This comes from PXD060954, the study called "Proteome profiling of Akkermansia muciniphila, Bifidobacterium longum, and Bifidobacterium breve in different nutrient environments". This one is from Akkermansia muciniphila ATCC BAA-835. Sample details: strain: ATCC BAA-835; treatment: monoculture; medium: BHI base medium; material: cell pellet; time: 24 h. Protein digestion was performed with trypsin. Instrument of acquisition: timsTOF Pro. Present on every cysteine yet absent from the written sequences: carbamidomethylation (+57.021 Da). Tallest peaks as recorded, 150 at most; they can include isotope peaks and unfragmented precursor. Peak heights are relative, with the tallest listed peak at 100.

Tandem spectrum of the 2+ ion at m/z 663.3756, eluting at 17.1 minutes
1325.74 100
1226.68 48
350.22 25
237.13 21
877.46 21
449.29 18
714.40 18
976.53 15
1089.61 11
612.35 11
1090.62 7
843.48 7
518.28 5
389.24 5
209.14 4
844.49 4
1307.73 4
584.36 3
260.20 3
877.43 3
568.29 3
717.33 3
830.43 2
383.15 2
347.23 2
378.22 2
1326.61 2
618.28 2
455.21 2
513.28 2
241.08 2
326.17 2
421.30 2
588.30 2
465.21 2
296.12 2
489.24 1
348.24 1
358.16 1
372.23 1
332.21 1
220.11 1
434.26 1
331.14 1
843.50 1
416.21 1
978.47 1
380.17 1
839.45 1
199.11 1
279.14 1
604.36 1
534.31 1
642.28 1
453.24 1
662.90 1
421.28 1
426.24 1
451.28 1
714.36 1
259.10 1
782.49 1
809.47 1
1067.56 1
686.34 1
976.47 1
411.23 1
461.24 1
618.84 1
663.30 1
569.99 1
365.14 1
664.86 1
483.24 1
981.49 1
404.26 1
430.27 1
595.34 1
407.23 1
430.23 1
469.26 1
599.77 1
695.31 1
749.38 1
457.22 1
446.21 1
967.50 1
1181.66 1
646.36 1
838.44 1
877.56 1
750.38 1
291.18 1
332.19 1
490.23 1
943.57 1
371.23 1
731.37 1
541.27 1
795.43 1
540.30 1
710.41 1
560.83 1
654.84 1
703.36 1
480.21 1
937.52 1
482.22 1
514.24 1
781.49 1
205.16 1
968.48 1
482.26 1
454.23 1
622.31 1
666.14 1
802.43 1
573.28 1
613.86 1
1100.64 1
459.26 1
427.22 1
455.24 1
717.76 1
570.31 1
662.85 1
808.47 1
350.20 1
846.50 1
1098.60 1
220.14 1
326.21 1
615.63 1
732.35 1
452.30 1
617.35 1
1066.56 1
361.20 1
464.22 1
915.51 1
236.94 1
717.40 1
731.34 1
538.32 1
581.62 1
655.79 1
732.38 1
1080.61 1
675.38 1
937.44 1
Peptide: VHLVYPVEELK
How sure: 0.99
PTMs: none; Formula: C63H100N14O17; Mass error: -1.8 ppm; Share of listed intensity explained: 73%; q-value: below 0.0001; From protein: Putative lipoprotein (Amuc_2001, B2UP41); Protein positions: 287-297
Explained peaks:
parent 1325.74
y10 1226.68
b3 350.22
b2 237.13
y7 877.46
b4 449.29
y6 714.40
y8 976.53
y9 1089.61
b5 612.35
y9 M+1 1090.62
y4 518.28
y3 389.24
a2 209.14
y2 260.20
internal PVEE 455.21
internal HLVY 513.28
internal PVE 326.17
internal YPVE 489.24
internal VEE 358.16
b3-H2O 332.21
y7-H2O²⁺ 430.23
b8²⁺ 469.26
y3-H2O 371.23
b8 937.52
internal VYPV 459.26
b7 808.47
y5 617.35
b9 1066.56